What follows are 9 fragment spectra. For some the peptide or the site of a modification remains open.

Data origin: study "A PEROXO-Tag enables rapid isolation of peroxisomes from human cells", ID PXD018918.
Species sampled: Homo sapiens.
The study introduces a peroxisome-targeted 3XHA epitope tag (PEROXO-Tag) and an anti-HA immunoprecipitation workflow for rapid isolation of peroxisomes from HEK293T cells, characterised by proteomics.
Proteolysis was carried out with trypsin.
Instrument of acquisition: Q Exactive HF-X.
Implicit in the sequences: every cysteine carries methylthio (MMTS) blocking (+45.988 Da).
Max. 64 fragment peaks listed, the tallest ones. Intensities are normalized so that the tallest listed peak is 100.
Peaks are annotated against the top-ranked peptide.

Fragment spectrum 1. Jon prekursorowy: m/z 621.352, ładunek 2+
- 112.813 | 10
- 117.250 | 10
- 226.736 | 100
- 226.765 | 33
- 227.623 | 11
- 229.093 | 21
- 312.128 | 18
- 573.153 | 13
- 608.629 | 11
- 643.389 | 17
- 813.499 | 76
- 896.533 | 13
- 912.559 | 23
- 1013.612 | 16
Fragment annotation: b2+ 229.093, b3-H2O+ 312.128, y5+ 643.389, y7+ 813.499, y8+ 912.559, y9+ 1013.612
Best candidate: NNTVGLIQLNR, 90%
PTMs: none | Residues whose order the peaks leave open: G5-L6, I7-R11

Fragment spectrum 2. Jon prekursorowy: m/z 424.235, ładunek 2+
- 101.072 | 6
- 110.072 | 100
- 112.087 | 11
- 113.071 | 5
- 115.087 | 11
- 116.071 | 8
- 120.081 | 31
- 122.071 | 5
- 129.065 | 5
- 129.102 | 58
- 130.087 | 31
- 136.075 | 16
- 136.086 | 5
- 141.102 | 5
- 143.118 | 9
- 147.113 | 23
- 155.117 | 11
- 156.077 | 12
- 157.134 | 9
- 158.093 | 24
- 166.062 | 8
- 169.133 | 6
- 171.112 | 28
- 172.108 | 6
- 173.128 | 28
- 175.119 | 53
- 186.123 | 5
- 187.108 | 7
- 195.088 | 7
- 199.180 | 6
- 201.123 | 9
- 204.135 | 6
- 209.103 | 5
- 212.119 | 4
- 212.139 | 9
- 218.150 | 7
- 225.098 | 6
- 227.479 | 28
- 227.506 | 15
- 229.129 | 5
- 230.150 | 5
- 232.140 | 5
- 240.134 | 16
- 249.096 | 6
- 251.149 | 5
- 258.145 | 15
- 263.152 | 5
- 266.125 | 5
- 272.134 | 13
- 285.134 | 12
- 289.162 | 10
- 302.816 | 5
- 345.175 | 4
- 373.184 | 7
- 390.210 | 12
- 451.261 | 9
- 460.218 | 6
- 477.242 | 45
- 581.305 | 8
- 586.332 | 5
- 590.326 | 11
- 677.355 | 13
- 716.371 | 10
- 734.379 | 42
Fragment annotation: imm. R-NH3 112.087, a2+ 143.118, y1-NH3+ 158.093, b2+ 171.112, y1+ 175.119, a3+ 230.150, y2+ 232.140, b3-H2O+ 240.134, b3+ 258.145, y3-NH3+ 272.134, y3+ 289.162, internal GSLS 345.175, y4-NH3+ 373.184, y4+ 390.210, y5-NH3+ 460.218, y5+ 477.242, y6+ 590.326, y7+ 677.355, y8-H2O+ 716.371, y8+ 734.379
Best candidate: IGSLSTGGR, 99%
PTMs: none | Residues whose order the peaks leave open: none

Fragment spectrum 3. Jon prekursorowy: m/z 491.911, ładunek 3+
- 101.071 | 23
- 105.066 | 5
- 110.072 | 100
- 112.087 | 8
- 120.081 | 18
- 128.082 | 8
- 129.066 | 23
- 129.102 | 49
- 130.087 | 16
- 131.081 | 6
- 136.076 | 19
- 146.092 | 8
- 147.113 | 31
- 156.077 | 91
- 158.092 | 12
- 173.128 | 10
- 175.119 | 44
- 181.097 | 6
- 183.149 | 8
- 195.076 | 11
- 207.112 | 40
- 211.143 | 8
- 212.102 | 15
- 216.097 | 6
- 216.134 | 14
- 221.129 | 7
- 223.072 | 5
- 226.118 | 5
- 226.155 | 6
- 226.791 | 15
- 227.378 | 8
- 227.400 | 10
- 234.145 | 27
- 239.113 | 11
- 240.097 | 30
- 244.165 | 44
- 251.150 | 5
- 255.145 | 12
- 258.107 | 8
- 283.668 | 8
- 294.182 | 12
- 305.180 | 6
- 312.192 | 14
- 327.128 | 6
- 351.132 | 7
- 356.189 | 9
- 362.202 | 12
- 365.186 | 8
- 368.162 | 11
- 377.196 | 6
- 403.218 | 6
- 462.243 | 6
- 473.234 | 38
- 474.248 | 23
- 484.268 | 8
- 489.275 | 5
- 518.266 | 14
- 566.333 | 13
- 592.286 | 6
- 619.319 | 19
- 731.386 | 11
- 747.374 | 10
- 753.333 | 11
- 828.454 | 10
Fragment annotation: a1+ 101.071, imm. H 110.072, y1+ 156.077, b2-H2O+ 239.113, b2-NH3+ 240.097, y2+ 255.145, y5++ 283.668, internal PIT-H2O 294.182, internal PIT 312.192, y3+ 356.189, b3-NH3+ 368.162, internal NHPI 462.243, y5+ 566.333, b7-H2O+ 753.333
Best candidate: QQQQSGNHPITVH, 70%

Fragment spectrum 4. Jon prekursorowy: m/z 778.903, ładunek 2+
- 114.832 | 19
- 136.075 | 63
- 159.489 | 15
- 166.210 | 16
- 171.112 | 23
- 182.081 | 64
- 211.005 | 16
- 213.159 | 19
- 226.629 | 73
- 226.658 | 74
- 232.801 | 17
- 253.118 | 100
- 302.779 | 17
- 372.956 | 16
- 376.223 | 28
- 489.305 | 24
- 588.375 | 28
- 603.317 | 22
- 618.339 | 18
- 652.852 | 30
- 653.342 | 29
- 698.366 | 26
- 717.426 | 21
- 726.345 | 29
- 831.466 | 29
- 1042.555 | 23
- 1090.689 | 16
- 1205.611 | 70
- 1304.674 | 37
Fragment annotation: imm. Y 136.075, internal VA 171.112, y1+ 182.081, b2+ 213.159, y2+ 253.118, b3+ 376.223, b4+ 489.305, b5+ 588.375, y7+ 726.345, b7+ 831.466, b10+ 1042.555, b11+ 1205.611, b12+ 1304.674
Best candidate: LVYLVENPGGYVAY, 99%
PTMs: none | Residues whose order the peaks leave open: L1-V2, E6-N7, P8-G10

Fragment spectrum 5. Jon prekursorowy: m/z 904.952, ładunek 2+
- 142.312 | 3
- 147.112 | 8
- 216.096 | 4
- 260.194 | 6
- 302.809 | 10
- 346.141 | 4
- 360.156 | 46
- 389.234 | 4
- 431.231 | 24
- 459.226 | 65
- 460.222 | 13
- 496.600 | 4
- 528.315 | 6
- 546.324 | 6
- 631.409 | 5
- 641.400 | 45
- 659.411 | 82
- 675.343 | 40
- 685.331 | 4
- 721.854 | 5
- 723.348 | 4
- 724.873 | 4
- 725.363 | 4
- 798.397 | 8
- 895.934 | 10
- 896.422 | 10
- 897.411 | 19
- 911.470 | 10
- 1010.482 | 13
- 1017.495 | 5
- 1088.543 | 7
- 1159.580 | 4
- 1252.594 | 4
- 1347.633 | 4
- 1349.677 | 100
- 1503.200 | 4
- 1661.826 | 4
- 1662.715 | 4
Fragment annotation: y1+ 147.112, y2+ 260.194, internal DMV 346.141, b3+ 360.156, a4+ 431.231, b4+ 459.226, y12++ 675.343, b6+ 685.331, y6+ 723.348, y13++ 724.873, b7+ 798.397, parent-NH3++ 895.934, y8+ 897.411, b8+ 911.470, y9+ 1010.482, y12+ 1349.677
Best candidate: IDMVPELLSSNLCSLK with an M+1 precursor, 99%
PTMs: only the fixed ones | Residues whose order the peaks leave open: I1-M3, P5-E6, N11-S14

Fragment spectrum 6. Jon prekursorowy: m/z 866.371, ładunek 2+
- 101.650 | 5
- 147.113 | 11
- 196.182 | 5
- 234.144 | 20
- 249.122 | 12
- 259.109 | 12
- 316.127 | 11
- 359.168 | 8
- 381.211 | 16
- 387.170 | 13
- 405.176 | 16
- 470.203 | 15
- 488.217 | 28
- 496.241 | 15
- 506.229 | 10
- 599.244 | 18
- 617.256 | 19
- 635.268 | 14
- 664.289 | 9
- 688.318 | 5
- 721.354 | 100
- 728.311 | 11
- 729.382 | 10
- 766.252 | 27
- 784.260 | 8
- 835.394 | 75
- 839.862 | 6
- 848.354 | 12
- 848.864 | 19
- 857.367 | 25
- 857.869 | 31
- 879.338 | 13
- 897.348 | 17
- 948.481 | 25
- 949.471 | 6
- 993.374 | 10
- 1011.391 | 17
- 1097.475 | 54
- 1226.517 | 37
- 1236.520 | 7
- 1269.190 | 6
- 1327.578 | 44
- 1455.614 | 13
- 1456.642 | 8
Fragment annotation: y1+ 147.113, y2+ 234.144, a2+ 249.122, b2-H2O+ 259.109, b3-H2O+ 316.127, y3+ 381.211, b4-H2O+ 387.170, b4+ 405.176, b5-H2O+ 488.217, y4+ 496.241, b5+ 506.229, b6-H2O+ 617.256, b6+ 635.268, y11++ 664.289, y6+ 721.354, y13++ 728.311, b7-H2O+ 766.252, b7+ 784.260, y7+ 835.394, parent-H2O++ 857.367, parent-NH3++ 857.869, b8-H2O+ 879.338, b8+ 897.348, y8+ 948.481, b9-H2O+ 993.374, b9+ 1011.391, y9+ 1097.475, y10+ 1226.517, b11+ 1236.520, y11+ 1327.578, y13+ 1455.614
Best candidate: EFGATECINPQDFSK, 99%
PTMs: only the fixed ones | Residues whose order the peaks leave open: E1-F2, G3-A4, P10-Q11

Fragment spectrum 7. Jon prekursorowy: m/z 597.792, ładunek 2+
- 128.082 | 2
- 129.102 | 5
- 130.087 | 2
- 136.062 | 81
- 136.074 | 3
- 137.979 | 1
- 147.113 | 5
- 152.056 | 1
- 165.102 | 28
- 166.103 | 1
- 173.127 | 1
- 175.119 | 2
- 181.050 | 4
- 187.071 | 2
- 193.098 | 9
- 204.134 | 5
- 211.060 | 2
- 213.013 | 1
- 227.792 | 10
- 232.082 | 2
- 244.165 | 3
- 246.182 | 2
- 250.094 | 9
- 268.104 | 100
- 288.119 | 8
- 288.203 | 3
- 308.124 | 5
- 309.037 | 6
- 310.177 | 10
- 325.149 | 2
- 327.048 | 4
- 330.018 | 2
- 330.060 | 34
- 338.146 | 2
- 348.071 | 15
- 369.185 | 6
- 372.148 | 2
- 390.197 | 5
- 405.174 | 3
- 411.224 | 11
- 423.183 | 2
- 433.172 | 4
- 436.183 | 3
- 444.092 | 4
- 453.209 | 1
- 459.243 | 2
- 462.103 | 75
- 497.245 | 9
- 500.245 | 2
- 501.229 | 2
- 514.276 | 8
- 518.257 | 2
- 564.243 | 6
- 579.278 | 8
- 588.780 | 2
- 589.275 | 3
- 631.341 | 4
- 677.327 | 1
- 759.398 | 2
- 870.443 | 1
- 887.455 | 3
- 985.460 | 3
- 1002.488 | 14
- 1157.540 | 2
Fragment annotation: y1-H2O+ 129.102, y1-NH3+ 130.087, y1+ 147.113, y2+ 204.134, y4+ 390.197, b4+ 436.183, y5-H2O+ 500.245, y5-NH3+ 501.229, y5+ 518.257, b5+ 564.243, parent-H2O++ 588.780, parent-NH3++ 589.275, y6+ 631.341, b6+ 677.327, y7+ 759.398
Best candidate: NSSFQLQADGK, 90%
PTMs: none | Residues whose order the peaks leave open: N1-F4, A8-D9

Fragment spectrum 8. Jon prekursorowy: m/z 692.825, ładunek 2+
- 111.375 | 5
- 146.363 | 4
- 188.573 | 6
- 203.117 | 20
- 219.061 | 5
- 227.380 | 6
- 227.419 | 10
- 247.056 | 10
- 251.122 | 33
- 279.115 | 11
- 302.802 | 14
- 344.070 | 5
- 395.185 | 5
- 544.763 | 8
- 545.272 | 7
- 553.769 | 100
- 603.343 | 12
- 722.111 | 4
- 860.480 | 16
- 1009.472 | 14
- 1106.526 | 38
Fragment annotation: internal PC-CO 219.061, internal PC 247.056, a2+ 251.122, b2+ 279.115, y11-H2O++ 544.763, y11++ 553.769, y6+ 603.343, y9+ 860.480, y10+ 1009.472, y11+ 1106.526
Best candidate: FMPCSGLTGANIK, 45%; FMPCSGLTGANLK, 45%

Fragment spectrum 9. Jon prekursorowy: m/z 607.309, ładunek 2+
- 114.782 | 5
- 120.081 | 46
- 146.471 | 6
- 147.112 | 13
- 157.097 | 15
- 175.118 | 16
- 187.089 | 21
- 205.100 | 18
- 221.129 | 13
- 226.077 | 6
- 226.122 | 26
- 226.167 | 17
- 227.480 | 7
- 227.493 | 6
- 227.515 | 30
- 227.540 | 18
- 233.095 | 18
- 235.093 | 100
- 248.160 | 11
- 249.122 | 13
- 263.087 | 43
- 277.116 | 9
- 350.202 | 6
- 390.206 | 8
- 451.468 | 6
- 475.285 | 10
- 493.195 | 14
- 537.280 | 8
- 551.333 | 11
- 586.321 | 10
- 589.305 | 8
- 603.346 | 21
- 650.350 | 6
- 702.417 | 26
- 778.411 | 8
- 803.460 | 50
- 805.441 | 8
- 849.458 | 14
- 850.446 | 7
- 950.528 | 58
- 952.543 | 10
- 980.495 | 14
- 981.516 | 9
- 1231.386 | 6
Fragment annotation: imm. F 120.081, y1+ 147.112, internal FT-CO 221.129, a2+ 235.093, y2+ 248.160, internal FT 249.122, b2+ 263.087, y4+ 475.285, b4-H2O+ 493.195, y5-NH3+ 586.321, y5+ 603.346, y6+ 702.417, y7+ 803.460, y8+ 950.528
Best candidate: CLFTVQQVTK with an M+1 precursor, 99%
PTMs: only the fixed ones | Residues whose order the peaks leave open: C1-L2, Q7-V8